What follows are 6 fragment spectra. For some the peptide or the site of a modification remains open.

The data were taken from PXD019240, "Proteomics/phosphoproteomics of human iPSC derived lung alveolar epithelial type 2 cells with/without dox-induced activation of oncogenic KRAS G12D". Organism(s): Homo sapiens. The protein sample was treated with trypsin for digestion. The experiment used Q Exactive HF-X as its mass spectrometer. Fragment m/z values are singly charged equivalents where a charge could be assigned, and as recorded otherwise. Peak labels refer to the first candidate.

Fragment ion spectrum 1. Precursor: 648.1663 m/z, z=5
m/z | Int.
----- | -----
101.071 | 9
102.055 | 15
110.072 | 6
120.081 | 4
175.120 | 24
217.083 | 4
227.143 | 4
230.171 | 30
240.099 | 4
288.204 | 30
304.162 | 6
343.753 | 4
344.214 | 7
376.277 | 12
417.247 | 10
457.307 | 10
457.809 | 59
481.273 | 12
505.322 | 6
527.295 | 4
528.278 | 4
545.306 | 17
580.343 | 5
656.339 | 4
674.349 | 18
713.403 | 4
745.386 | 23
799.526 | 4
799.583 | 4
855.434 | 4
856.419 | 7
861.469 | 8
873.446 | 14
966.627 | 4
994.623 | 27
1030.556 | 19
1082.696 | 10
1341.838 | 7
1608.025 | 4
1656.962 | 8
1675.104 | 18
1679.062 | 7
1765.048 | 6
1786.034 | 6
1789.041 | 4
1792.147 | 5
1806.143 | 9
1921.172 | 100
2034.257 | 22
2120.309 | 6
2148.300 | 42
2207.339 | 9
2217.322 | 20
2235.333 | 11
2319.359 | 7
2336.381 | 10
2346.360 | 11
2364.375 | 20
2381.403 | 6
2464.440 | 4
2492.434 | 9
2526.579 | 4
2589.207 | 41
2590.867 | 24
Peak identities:
ion	m/z
y1 +R	175.120
y2 +E	304.162
y3 +L	417.247
y4 +Q	545.306
y5 +E	674.349
y6 +A	745.386
y7 +Q	873.446
b1 +(+229.16)-N	344.214
b2 +H	481.273
b3 +V	580.343
b5 +GK(+229.16)	994.623
b9	1675.104
b10 +M	1806.143
b11 +D	1921.172
b12 +L	2034.257
b13 +N	2148.300
b14 +S	2235.333
b15 +E	2364.375
b16 +Q	2492.434
y4-H2O	527.295
y4-NH3	528.278
y5-H2O	656.339
y7-H2O	855.434
y7-NH3	856.419
b14-H2O	2217.322
b15-H2O	2346.360
a5	966.627
a13	2120.309
a14	2207.339
a15	2336.381
a16	2464.440
int. SE	217.083
immonium Q	101.071
immonium E	102.055
immonium H	110.072
tag ion	230.171
Putative peptide: (+229.16)-NHVGK(+229.16)PLLK(+229.16)MDLNSEQAEQLER - 99%
Monoisotopic mass: 3235.7956 Da
Bond coverage: 17 of 21
From protein: Protein FAM98B (FAM98B, Q52LJ0)
Residues: 188-209
Order not shown by the fragments: G4-K5, P6-K9

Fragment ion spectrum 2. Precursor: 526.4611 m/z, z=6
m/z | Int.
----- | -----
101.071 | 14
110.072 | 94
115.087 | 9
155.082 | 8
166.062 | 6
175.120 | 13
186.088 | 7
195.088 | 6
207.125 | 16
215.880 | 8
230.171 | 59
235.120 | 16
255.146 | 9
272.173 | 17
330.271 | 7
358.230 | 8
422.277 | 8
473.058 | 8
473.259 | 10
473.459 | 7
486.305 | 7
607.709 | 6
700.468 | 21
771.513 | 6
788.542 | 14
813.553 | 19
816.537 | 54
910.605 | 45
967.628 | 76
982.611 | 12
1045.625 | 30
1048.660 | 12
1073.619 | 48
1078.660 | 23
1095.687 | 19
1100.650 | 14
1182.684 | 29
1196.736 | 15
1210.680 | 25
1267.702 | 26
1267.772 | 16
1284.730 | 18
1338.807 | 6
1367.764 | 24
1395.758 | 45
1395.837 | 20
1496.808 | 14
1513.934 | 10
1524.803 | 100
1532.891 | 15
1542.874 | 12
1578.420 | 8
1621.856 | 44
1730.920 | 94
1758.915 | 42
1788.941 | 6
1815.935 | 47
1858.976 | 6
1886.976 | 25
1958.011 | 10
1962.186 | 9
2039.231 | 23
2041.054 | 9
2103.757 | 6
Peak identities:
ion	m/z
y1 +R	175.120
y2 +P	272.173
y4 +AK(+229.16)	700.468
y5 +L	813.553
y6 +P	910.605
y7 +G	967.628
y8 +Q	1095.687
y9 +T	1196.736
y10 +A	1267.772
y11 +A	1338.807
y12 +G	1395.837
y13 +H	1532.891
b1 +(+229.16)-Q	358.230
b3 +TK(+229.16)	816.537
b5 +PC(+57.02)	1073.619
b6 +H	1210.680
b7 +G	1267.702
b8 +Q	1395.758
b9 +E	1524.803
b10 +P	1621.856
b11 +H	1758.915
b12 +G	1815.935
b13 +A	1886.976
b14 +A	1958.011
y2-NH3	255.146
y8-NH3	1078.660
b15-H2O	2041.054
a3	788.542
a5	1045.625
a6	1182.684
a8	1367.764
a9	1496.808
a11	1730.920
a13	1858.976
int. GP	155.082
int. GQ	186.088
int. HG	195.088
int. PH-CO	207.125
int. PH	235.120
immonium Q	101.071
immonium H	110.072
tag ion	230.171
Putative peptide: (+229.16)-QTK(+229.16)PC(+57.02)HGQEPHGAATQGPLAK(+229.16)PR - 99%
Monoisotopic mass: 3152.7234 Da
Bond coverage: 19 of 22
From protein: Zinc finger protein 516 (ZNF516, Q92618)
Residues: 887-909
Order not shown by the fragments: T2-K3, P4-C5, A20-K21

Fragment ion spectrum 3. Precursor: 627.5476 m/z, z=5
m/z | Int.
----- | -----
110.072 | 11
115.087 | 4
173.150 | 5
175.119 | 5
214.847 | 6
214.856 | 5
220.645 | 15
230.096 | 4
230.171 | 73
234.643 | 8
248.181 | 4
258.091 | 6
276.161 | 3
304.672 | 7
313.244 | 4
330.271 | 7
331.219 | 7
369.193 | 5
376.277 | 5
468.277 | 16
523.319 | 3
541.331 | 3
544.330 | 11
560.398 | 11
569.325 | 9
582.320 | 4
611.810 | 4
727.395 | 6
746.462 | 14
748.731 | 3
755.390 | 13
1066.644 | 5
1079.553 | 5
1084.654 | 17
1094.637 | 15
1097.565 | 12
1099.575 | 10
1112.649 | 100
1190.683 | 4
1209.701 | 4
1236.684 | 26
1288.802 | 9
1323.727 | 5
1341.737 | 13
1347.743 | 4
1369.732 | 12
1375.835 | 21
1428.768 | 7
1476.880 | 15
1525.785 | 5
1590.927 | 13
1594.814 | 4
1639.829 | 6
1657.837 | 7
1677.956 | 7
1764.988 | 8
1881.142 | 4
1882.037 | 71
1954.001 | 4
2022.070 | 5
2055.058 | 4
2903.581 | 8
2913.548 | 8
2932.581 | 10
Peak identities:
ion	m/z
y3 +K(+229.16)IA	560.398
y5 +GE	746.462
y8 +K(+229.16)GQ	1288.802
y9 +S	1375.835
y10 +T	1476.880
y11 +N	1590.927
y12 +S	1677.956
y13 +S	1764.988
y15 +PC(+57.02)	2022.070
b1 +(+229.16)-T	331.219
b2 +H	468.277
b2^2	234.643
b3 +T	569.325
b5 +GE	755.390
b6 +K(+229.16)	1112.649
b7 +P	1209.701
b8 +C(+57.02)	1369.732
b11 +SSN	1657.837
b3-H2O^2	276.161
b4-H2O^2	304.672
b5-H2O^2	369.193
b6-H2O	1094.637
b10-H2O	1525.785
b11-H2O	1639.829
b19-H2O	2913.548
a3	541.331
a5	727.395
a6	1084.654
a8	1341.737
int. PC(+57.02)-CO	230.096
int. PC(+57.02)	258.091
int. GEK(+229.16)	544.330
immonium H	110.072
tag ion	230.171
Putative peptide: (+229.16)-THTGEK(+229.16)PC(+57.02)SSNTSK(+229.16)GQGEK(+229.16)IA - 99%
Monoisotopic mass: 3132.7009 Da
Bond coverage: 14 of 20
From protein: Zinc finger protein 625 (ZNF625, Q96I27)
Residues: 286-306
Order not shown by the fragments: G4-E5, K14-Q16, G17-E18, K19-A21

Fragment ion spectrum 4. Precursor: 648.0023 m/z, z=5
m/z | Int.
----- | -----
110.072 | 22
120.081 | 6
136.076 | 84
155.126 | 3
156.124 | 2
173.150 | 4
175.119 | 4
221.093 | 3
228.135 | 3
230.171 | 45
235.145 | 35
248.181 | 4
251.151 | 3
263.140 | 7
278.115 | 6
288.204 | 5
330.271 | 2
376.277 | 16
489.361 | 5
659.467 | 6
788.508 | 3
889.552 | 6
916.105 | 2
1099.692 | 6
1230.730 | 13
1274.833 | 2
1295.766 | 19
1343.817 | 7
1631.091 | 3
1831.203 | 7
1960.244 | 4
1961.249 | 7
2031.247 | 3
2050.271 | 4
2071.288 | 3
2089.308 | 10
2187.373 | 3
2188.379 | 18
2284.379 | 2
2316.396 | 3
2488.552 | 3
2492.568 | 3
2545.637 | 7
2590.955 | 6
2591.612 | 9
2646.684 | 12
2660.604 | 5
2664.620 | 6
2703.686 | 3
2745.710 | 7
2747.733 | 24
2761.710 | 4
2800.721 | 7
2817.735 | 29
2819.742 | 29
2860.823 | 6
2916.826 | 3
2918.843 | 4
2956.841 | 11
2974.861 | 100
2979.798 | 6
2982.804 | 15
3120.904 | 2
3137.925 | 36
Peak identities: none
Putative peptide: unassigned

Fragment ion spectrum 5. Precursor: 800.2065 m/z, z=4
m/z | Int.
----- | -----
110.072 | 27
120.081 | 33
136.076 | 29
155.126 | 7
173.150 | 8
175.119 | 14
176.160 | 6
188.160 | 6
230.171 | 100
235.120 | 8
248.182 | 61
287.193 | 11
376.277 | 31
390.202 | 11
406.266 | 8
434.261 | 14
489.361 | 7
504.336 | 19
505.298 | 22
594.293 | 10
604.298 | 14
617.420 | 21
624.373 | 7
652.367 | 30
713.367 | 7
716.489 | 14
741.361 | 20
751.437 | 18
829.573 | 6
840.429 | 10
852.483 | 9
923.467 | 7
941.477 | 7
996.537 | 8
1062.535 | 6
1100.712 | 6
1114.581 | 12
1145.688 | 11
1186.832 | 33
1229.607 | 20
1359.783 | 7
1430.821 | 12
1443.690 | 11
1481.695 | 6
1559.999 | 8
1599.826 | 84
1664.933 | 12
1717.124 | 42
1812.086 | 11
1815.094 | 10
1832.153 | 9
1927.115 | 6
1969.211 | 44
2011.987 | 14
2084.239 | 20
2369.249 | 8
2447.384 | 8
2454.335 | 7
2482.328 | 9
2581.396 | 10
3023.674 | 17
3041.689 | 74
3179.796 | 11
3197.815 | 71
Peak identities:
ion	m/z
y1 +K(+229.16)	376.277
y2 +L	489.361
y3 +Q	617.420
y4 +V	716.489
y11^2	751.437
b20	2482.328
b21 +V	2581.396
b10-H2O	1359.783
b11-H2O	1430.821
a20	2454.335
parent	3197.815
immonium F	120.081
tag ion	230.171
Putative peptide: (+229.16)-M(+15.99)AVLALLFC(+57.02)LATFPSC(+57.02)ILSQVQLK(+229.16) - 35%

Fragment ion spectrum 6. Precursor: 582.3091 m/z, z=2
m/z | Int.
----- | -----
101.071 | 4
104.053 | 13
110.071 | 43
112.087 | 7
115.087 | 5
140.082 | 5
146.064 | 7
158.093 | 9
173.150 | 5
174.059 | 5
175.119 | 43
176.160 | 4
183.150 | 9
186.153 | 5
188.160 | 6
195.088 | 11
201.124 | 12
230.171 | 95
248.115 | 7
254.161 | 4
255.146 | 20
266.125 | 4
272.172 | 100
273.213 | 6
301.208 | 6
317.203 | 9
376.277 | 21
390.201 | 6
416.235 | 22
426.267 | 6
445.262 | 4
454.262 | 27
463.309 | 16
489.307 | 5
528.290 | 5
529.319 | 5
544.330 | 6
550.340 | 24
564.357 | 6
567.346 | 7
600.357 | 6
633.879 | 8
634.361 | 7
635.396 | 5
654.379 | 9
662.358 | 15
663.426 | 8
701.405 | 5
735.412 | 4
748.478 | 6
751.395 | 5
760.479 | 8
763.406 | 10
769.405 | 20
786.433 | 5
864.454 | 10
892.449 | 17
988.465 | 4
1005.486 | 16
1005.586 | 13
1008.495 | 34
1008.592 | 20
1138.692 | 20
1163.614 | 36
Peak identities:
ion	m/z
y1 +R	175.119
y2 +P	272.172
b1 +(+42.01)-M	174.059
b3 +MK(+229.16)	662.358
b4 +T	763.406
b5 +E	892.449
y1-NH3	158.093
y2-H2O	254.161
y2-NH3	255.146
a1	146.064
a3	634.361
a4	735.412
a5	864.454
parent	1163.614
immonium M	104.053
immonium R-NH3	112.087
tag ion	230.171
Putative peptide: (+42.01)-MMK(+229.16)TEPR - 70%